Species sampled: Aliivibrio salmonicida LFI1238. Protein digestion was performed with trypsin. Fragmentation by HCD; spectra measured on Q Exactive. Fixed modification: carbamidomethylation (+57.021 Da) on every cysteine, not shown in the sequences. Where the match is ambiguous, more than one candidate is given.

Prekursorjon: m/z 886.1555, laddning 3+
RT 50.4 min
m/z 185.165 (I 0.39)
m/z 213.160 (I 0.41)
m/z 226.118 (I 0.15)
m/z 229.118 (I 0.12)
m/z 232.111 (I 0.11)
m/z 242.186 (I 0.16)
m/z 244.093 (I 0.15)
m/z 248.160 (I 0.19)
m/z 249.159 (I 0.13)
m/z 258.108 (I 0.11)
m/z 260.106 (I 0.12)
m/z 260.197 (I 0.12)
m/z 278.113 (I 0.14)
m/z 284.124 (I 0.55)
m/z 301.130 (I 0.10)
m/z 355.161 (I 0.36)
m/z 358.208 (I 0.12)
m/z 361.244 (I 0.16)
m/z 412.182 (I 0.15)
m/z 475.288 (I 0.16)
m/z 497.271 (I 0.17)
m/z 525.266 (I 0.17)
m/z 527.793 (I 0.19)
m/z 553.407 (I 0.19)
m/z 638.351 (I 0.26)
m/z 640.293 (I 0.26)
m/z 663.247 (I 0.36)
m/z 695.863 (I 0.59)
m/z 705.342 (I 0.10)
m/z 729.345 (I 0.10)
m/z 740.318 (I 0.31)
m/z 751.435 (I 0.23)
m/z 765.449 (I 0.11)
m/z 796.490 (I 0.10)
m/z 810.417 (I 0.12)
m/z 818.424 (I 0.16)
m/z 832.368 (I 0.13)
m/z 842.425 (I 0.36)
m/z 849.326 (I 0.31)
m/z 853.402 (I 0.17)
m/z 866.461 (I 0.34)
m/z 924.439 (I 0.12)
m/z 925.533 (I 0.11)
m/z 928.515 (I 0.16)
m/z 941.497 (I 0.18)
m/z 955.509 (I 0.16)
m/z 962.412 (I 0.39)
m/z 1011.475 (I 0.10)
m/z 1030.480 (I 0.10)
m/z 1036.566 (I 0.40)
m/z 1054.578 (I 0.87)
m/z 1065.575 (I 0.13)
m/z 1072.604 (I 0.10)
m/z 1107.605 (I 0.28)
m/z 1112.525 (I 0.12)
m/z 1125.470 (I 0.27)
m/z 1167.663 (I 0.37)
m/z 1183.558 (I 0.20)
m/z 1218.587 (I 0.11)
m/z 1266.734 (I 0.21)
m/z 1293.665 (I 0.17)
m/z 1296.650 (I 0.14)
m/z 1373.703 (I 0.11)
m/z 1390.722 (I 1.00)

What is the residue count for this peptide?
Length: 24 residues.

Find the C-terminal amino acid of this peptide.
Lysine (K).

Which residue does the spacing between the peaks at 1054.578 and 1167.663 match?
The gap is 113.085, which matches leucine or isoleucine (L/I), residue mass 113.084.

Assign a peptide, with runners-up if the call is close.
IVIKVNEEELVPGEAGIDIYNLTK, 99%

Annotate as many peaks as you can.
185.165 is a2 | 213.160 is b2 | 229.118 is int(ID) | 242.186 is int(IK) | 244.093 is int(NE) | 248.160 is y2 | 258.108 is int(GEA) | 278.113 is int(YN) | 284.124 is int(PGE) | 355.161 is int(PGEA) | 361.244 is y3 | 412.182 is int(PGEAG) | 475.288 is y4 | 525.266 is int(PGEAGI) | 527.793 is b9^2+ | 553.407 is b5 | 638.351 is y5 | 695.863 is y13^2+ | 751.435 is y6 | 796.490 is b7 | 866.461 is y7 | 925.533 is b8 | 1036.566 is y9 | 1054.578 is b9 | 1107.605 is y10 | 1167.663 is b10 | 1266.734 is b11 | 1293.665 is y12 | 1373.703 is y13-NH3 | 1390.722 is y13

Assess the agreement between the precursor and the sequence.
The calculated m/z equals 886.1530; accordingly, the error equals +2.8 ppm.

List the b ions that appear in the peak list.
b2, b5, b7, b8, b9, b10 and b11.